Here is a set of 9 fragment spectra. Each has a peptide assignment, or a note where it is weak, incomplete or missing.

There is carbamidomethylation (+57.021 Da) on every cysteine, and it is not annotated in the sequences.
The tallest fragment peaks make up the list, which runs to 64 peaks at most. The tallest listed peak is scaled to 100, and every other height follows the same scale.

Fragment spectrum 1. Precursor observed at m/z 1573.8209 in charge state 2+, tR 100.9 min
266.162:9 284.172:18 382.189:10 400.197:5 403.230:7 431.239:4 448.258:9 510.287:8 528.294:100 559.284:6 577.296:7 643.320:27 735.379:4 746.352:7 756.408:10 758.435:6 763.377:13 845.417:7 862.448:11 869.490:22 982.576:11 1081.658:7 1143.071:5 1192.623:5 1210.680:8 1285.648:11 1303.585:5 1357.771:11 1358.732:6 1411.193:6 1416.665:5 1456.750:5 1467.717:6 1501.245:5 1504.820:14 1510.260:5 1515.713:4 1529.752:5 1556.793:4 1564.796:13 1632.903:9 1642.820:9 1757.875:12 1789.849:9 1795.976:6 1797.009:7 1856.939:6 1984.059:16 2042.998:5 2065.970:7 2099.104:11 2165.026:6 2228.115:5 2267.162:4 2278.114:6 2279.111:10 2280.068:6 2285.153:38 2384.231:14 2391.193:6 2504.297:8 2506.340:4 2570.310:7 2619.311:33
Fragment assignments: 284.172: y2 | 431.239: y3 | 528.294: y4 | 643.320: y5 | 756.408: y6 | 869.490: y7 | 982.576: y8 | 1081.658: y9 | 1210.680: y10 | 1357.771: y11 | 1504.820: y12 | 1632.903: y13 | 1795.976: y14 | 1984.059: y16 | 2099.104: y17 | 2228.115: y18 | 2285.153: y19 | 1143.071: y19 2+ | 2384.231: y20 | 1192.623: y20 2+ | 2570.310: y21 | 1285.648: y21 2+ | 1467.717: y24 2+ | 577.296: b5 | 763.377: b6 | 862.448: b7 | 1789.849: b15 | 2065.970: b17 | 2165.026: b18 | 2278.114: b19 | 2391.193: b20 | 2504.297: b21 | 2619.311: b22 | 266.162: y2-H2O | 510.287: y4-H2O | 2267.162: y19-H2O | 559.284: b5-H2O | 746.352: b6-NH3 | 845.417: b7-NH3 | 735.379: a6 | 1564.796: parent-H2O 2+ | 382.189: PFH internal | 2279.111: b19 isotope
Top candidate: VLNSYWVGEDSTYKFFEVILIDPFHK
Confidence in the match: high
Modified residues: none
Monoisotopic mass: 3145.5801 Da
Cleavages seen: 20 of 25
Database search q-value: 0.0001
Protein: Large ribosomal subunit protein eL15 (RPL15, P61313)
Observed mass: 3145.627 Da

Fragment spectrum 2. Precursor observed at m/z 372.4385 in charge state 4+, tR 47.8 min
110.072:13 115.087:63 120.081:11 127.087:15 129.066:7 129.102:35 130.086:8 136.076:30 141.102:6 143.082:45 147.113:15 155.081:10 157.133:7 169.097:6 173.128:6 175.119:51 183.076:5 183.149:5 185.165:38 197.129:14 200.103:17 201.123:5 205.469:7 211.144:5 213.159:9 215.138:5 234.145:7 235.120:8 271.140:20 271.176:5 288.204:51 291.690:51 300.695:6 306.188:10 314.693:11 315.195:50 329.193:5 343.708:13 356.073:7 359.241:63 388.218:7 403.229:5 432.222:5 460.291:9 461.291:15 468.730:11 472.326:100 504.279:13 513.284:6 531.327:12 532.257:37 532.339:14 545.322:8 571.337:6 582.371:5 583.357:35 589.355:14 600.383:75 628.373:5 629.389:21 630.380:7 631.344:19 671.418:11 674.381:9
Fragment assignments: 147.113: y1 | 388.218: y4 | 468.730: b8 2+ | 129.102: y1-H2O | 130.086: y1-NH3 | 674.381: b6-H2O | 110.072: imm. H | 136.076: imm. Y
Top candidate: HRLDLGEDYPSGK
Confidence in the match: moderate
Observed mass: 1485.725 Da

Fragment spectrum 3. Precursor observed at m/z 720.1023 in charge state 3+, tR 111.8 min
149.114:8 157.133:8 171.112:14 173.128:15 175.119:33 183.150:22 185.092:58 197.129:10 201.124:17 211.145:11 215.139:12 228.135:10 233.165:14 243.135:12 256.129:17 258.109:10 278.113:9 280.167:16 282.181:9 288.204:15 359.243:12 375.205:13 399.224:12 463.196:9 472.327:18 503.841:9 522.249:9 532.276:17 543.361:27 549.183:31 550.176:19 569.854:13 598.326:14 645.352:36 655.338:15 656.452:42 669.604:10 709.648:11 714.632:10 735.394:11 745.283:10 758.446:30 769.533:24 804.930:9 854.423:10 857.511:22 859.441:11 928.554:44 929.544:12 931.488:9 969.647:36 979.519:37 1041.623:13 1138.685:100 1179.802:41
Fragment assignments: 175.119: y1 | 288.204: y2 | 359.243: y3 | 472.327: y4 | 543.361: y5 | 656.452: y6 | 769.533: y7 | 969.647: y9 | 1179.802: y11 | 171.112: b2 | 598.326: b6 | 655.338: b7 | 979.519: b10 | 929.544: y18-NH3 2+
Top candidate: GLLGQEGPVQPLSLLLALALR
Confidence in the match: very high
Modified residues: none
Monoisotopic mass: 2157.2885 Da
Cleavages seen: 12 of 20
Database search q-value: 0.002
Protein: AP-5 complex subunit beta-1 (AP5B1, Q2VPB7)
Observed mass: 2157.285 Da

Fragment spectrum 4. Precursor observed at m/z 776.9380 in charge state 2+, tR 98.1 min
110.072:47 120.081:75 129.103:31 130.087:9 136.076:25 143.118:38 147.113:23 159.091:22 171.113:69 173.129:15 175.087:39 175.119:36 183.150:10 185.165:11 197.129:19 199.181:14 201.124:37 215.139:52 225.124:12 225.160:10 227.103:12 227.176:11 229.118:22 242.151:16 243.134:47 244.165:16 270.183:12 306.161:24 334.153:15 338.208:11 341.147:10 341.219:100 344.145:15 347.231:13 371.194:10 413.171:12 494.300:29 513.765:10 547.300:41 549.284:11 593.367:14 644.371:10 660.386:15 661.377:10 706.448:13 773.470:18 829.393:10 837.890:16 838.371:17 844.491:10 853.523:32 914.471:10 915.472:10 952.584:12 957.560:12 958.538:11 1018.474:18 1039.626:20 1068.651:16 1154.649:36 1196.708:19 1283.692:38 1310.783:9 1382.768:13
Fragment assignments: 147.113: y1 | 347.231: y3 | 494.300: y4 | 593.367: y5 | 706.448: y6 | 853.523: y7 | 952.584: y8 | 1039.626: y9 | 1154.649: y10 | 1283.692: y11 | 1382.768: y12 | 171.113: b2 | 270.183: b3 | 129.103: y1-H2O | 130.087: y1-NH3 | 143.118: a2 | 344.145: VED internal | 120.081: imm. F
Top candidate: VAVEDSVFLVFSLK
Confidence in the match: very high
Modified residues: none
Monoisotopic mass: 1551.8548 Da
Cleavages seen: 11 of 13
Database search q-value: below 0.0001
Protein: HEAT repeat-containing protein 1 (HEATR1, Q9H583)
Observed mass: 1551.861 Da

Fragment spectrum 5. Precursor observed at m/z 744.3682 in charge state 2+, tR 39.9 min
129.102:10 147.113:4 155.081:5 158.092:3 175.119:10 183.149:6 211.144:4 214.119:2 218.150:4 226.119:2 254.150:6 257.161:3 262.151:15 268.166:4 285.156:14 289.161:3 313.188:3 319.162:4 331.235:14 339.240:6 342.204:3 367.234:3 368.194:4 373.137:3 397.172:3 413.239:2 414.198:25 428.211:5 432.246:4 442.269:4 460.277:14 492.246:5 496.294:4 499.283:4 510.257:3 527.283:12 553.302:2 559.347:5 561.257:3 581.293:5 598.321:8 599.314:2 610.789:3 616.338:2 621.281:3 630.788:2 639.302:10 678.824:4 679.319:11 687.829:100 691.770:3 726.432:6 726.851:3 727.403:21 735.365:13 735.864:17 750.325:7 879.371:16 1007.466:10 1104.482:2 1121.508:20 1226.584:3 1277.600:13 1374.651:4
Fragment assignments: 175.119: y1 | 262.151: y2 | 492.246: y4 | 621.281: y5 | 750.325: y6 | 879.371: y7 | 1007.466: y8 | 1121.508: y9 | 561.257: y9 2+ | 610.789: y10 2+ | 1277.600: y11 | 639.302: y11 2+ | 1374.651: y12 | 687.829: y12 2+ | 211.144: b2 | 268.166: b3 | 367.234: b4 | 1226.584: b11 | 158.092: y1-NH3 | 1104.482: y9-NH3 | 630.788: y11-NH3 2+ | 678.824: y12-H2O 2+ | 679.319: y12-NH3 2+ | 183.149: a2 | 339.240: a4 | 735.365: parent-H2O 2+ | 735.864: parent-NH3 2+ | 155.081: PG internal | 214.119: VN internal | 254.150: PGV internal | 368.194: PGVN internal
Top candidate: IPGVNKEEETESR
Confidence in the match: very high
Modified residues: none
Monoisotopic mass: 1486.7264 Da
Cleavages seen: 11 of 12
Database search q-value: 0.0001
Protein: Germinal-center associated nuclear protein (MCM3AP, O60318)
Observed mass: 1486.722 Da

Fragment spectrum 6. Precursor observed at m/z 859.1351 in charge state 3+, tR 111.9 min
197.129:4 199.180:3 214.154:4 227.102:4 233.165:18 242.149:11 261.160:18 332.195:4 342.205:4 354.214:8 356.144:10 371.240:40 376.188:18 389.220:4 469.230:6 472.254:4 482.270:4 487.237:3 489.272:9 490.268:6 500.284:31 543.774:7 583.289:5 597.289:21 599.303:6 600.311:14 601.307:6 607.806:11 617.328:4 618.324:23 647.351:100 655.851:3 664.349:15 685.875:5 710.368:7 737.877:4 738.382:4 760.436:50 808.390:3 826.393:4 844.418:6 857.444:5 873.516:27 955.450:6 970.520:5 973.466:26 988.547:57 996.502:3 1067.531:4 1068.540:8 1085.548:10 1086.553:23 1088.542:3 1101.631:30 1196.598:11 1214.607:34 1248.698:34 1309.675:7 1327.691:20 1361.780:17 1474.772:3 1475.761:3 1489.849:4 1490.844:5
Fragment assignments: 371.240: y3 | 500.284: y4 | 647.351: y5 | 760.436: y6 | 873.516: y7 | 988.547: y8 | 1101.631: y9 | 1248.698: y10 | 1361.780: y11 | 1489.849: y12 | 261.160: b2 | 332.195: b3 | 389.220: b4 | 490.268: b5 | 618.324: b6 | 844.418: b8 | 973.466: b9 | 1086.553: b10 | 1214.607: b11 | 1327.691: b12 | 1474.772: b13 | 354.214: y3-NH3 | 482.270: y4-H2O | 472.254: b5-H2O | 600.311: b6-H2O | 601.307: b6-NH3 | 955.450: b9-H2O | 1068.540: b10-H2O | 1196.598: b11-H2O | 1309.675: b12-H2O | 233.165: a2 | 197.129: PV internal | 214.154: IQ-CO internal | 227.102: PE internal | 242.149: IQ internal | 342.205: LDL internal | 356.144: PEE internal | 376.188: FLD internal | 469.230: PEEI internal | 489.272: IFLD internal | 597.289: PEEIQ internal | 710.368: PEEIQI internal | 1490.844: y12 isotope
Top candidate: FLAGTQPEEIQIFLDLLFEPVR
Confidence in the match: very high
Modified residues: none
Monoisotopic mass: 2574.3734 Da
Cleavages seen: 17 of 21
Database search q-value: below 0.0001
Protein: Small subunit processome component 20 homolog (UTP20, O75691)
Observed mass: 2574.383 Da

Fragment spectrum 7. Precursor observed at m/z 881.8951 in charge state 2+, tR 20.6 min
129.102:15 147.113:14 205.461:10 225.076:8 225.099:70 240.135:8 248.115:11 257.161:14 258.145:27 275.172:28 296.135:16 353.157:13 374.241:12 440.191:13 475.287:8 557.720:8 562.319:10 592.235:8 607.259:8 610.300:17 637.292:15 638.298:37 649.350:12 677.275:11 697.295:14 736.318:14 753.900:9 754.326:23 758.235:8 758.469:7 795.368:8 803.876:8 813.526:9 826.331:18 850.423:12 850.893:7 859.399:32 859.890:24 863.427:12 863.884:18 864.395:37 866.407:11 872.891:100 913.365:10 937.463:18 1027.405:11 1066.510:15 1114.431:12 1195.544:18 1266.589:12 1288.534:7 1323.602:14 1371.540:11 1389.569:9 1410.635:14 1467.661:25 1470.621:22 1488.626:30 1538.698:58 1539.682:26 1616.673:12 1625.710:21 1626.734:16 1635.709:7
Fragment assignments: 147.113: y1 | 275.172: y2 | 374.241: y3 | 475.287: y4 | 562.319: y5 | 649.350: y6 | 850.423: y8 | 937.463: y9 | 1066.510: y10 | 1195.544: y11 | 1266.589: y12 | 1323.602: y13 | 1410.635: y14 | 1467.661: y15 | 1538.698: y16 | 1625.710: y17 | 225.099: b2 | 296.135: b3 | 353.157: b4 | 440.191: b5 | 697.295: b8 | 826.331: b9 | 913.365: b10 | 1027.405: b11 | 1114.431: b12 | 557.720: b12 2+ | 1389.569: b15 | 1488.626: b16 | 1616.673: b17 | 129.102: y1-H2O | 257.161: y2-H2O | 258.145: y2-NH3 | 592.235: b13-H2O 2+ | 1371.540: b15-H2O | 1470.621: b16-H2O | 872.891: parent-H2O 2+
Top candidate: HSAGSGAEESNSSSTVQK
Confidence in the match: very high
Modified residues: none
Monoisotopic mass: 1761.7765 Da
Cleavages seen: 17 of 17
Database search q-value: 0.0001
Protein: UPF0688 protein C1orf174 (C1orf174, Q8IYL3)
Observed mass: 1761.776 Da

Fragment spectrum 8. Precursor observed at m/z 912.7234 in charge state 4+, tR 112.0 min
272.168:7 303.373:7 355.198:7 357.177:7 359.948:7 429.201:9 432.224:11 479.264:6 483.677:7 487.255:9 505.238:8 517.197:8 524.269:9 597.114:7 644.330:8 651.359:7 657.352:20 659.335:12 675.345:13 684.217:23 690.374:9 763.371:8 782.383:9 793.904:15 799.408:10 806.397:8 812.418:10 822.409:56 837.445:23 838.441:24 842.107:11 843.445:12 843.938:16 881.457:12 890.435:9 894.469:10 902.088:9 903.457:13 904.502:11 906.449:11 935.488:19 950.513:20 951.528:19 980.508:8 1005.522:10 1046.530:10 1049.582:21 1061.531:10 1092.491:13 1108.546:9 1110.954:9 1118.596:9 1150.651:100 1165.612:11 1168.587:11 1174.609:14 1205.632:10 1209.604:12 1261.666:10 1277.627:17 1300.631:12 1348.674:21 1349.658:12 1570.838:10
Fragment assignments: 432.224: y4 | 659.335: y6 | 822.409: y7 | 935.488: y8 | 1277.627: y11 | 1348.674: y12 | 881.457: y16 2+ | 1165.612: y21 2+ | 1092.491: b10 | 355.198: b4-H2O | 1300.631: b12-H2O | 357.177: VEQ internal
Top candidate: ALSTSDWTTELLVVEQLLNSVANNNIYNIAADR
Confidence in the match: high
Modified residues: none
Monoisotopic mass: 3646.8479 Da
Cleavages seen: 9 of 32
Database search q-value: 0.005
Protein: Unhealthy ribosome biogenesis protein 2 homolog (URB2, Q14146)
Observed mass: 3646.864 Da

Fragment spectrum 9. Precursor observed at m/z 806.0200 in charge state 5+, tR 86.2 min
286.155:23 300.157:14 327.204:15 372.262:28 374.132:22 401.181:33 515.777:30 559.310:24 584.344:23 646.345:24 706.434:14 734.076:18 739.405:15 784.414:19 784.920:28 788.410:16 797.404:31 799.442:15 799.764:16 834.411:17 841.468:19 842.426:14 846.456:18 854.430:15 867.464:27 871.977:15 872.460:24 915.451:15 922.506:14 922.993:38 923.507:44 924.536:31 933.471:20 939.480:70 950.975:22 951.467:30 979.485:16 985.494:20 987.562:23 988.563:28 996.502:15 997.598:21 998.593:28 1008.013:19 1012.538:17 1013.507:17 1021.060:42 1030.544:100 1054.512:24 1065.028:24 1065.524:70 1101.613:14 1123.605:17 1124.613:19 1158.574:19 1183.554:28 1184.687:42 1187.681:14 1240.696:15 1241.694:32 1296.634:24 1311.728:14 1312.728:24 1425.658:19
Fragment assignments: 559.310: y5 | 646.345: y6 | 846.456: y8 | 1030.544: y10 | 515.777: y10 2+ | 739.405: b7 | 867.464: b8 | 797.404: b14 2+ | 1012.538: y10-H2O | 1013.507: y10-NH3 | 872.460: y17-H2O 2+ | 1008.013: y20-H2O 2+
Top candidate: SKPSEPIQPVNTWEISSLPSSTVTSETLPSSLSPSVEK
Confidence in the match: low
Observed mass: 4025.064 Da

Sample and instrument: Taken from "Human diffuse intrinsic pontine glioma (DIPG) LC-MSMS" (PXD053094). Organism: Homo sapiens. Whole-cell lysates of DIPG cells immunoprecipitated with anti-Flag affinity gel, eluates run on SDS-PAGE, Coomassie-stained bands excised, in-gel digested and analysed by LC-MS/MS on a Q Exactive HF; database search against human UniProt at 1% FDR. Sample conditions: material: anti-Flag immunoprecipitate from whole-cell lysate; extract: Flag affinity pull-down, SDS-PAGE gel bands. The enzyme used for digestion was trypsin. Acquisition details: instrument Q Exactive HF, fragmentation HCD.